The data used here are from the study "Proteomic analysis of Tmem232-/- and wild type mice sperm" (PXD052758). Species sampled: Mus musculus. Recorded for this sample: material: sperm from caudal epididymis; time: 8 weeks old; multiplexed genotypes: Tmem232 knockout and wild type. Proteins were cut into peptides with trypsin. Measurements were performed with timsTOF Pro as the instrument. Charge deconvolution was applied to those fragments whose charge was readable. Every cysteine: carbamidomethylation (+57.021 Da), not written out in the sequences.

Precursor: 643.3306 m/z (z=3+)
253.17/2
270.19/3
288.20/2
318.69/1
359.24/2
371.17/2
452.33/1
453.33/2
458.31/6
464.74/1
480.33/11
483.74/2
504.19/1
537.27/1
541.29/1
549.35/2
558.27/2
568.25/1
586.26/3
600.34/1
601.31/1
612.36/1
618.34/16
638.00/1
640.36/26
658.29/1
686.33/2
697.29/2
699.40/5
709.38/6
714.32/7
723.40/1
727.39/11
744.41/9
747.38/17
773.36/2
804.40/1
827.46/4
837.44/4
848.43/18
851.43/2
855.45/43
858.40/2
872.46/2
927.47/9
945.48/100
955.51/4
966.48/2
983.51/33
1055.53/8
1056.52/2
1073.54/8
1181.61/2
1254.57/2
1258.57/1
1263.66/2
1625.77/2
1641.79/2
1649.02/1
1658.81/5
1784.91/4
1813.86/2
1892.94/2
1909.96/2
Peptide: LRPLCSQQPTECVALR (confidence 99%)
Modifications: only the fixed ones; Elemental formula: C80H138N26O25S2; Mass error: -3.5 ppm; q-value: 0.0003; Protein: Sperm microtubule inner protein 6 (SPMIP6, Q2MH31); Position in protein: 223-238; Protein's organism: Mus musculus; Measured neutral mass: 1926.970 Da
Fragment assignments: 945.48 y8 | 855.45 b7 | 983.51 b8 | 640.36 b5 | 848.43 y7 | 747.38 y6 | 618.34 y5 | 480.33 b4 | 727.39 b6 | 927.47 y8-H2O | 1073.54 y9 | 1055.53 y9-H2O | 714.32 PLCSQQ internal | 709.38 b6-H2O | 458.31 y4 | 1658.81 y14 | 699.40 a6 | 955.51 a8 | 827.46 a7 | 837.44 b7-H2O | 270.19 b2 | 253.17 b2-NH3 | 1056.52 y9-NH3 | 359.24 y3 | 1181.61 b10 | 966.48 b8-NH3 | 288.20 y2 | 483.74 b8-NH3(2+) | 601.31 y10(2+) | 537.27 y9(2+) | 612.36 a5 | 658.29 PTECVA internal | 504.19 CSQQ internal